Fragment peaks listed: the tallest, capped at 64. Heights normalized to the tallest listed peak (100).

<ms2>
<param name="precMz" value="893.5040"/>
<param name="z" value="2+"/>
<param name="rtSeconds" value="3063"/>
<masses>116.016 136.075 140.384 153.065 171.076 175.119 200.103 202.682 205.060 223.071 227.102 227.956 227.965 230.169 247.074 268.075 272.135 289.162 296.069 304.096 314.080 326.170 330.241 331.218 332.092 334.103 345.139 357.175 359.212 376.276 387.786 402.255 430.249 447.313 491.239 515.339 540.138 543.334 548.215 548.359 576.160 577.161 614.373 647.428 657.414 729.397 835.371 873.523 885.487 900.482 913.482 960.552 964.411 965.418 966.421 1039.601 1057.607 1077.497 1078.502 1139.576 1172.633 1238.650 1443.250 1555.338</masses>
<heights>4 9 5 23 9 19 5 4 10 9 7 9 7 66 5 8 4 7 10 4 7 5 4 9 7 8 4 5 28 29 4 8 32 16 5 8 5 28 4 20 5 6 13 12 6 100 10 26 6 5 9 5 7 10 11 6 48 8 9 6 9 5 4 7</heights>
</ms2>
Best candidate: (tmt)-EAIADPSPEVTAK(tmt) 0.99
Modified residues: a TMT 6/10/11-plex tag on the N-terminus and a TMT 6/10/11-plex tag on K13
Calculated monoisotopic mass: 1784.9926 Da
Explained intensity: 63%
Bonds covered: 11 of 12
Protein match: GH09096p (cyri, Q7K1H0)
Measured neutral mass: 1784.993 Da
Assignments: 376.276 -> y1, 447.313 -> y2, 548.359 -> y3, 647.428 -> y4, 873.523 -> y6, 960.552 -> y7, 1057.607 -> y8, 1172.633 -> y9, 359.212 -> b1, 430.249 -> b2, 543.334 -> b3, 614.373 -> b4, 729.397 -> b5, 913.482 -> b7, 1139.576 -> b9, 1238.650 -> b10, 1039.601 -> y8-H2O, 331.218 -> a1, 402.255 -> a2, 515.339 -> a3, 885.487 -> a7, 227.102 -> internal-PE, 326.170 -> internal-PEV, 230.169 -> intact tag

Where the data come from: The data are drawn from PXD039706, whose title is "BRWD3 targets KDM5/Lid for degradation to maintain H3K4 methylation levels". The sample derives from Drosophila melanogaster. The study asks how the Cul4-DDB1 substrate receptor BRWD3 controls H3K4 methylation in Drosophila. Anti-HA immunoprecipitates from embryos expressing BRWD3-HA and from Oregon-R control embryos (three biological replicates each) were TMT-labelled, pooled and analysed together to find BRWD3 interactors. The sample: material: embryos; time: 18-24 h after egg laying; extract: anti-HA immunoprecipitation; mixed conditions: BRWD3-HA IP and Oregon-R control IP, 3 replicates each. The digest was prepared with trypsin. Fragmentation by HCD; spectra measured on Orbitrap Fusion.